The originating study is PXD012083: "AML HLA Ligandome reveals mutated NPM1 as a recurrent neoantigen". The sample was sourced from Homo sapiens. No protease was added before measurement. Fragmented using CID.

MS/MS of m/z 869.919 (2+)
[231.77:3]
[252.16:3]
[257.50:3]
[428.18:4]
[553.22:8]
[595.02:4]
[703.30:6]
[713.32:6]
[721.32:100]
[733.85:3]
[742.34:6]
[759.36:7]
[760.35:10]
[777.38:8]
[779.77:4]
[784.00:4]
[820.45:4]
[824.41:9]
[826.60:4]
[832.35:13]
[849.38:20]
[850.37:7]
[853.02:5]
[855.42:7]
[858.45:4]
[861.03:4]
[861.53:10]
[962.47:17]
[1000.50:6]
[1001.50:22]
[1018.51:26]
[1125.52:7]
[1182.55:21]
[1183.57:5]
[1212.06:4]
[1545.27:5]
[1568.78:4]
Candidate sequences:
1. SLLNEGYLQPAGDM(ox)SK | probable, 90%
PTMs: oxidation on M14 | Formula: C74H119N19O27S | Theoretical neutral mass: 1737.8244 Da | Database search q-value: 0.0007 | Species: Homo sapiens | Neutral mass: 1737.823 Da | Residues whose order the peaks leave open: S1-L3, N4-E5, P10-A11, G12-K16
Peaks accounted for:
ion	m/z
y(5)	553.22
y(7)-H2O	703.30
y(13)^2	713.32
y(7)	721.32
b(7)-H2O	759.36
b(7)-NH3	760.35
b(7)	777.38
y(8)-NH3	832.35
y(8)	849.38
y(9)	962.47
b(9)-H2O	1000.50
b(9)-NH3	1001.50
b(9)	1018.51
y(10)	1125.52
y(11)	1182.55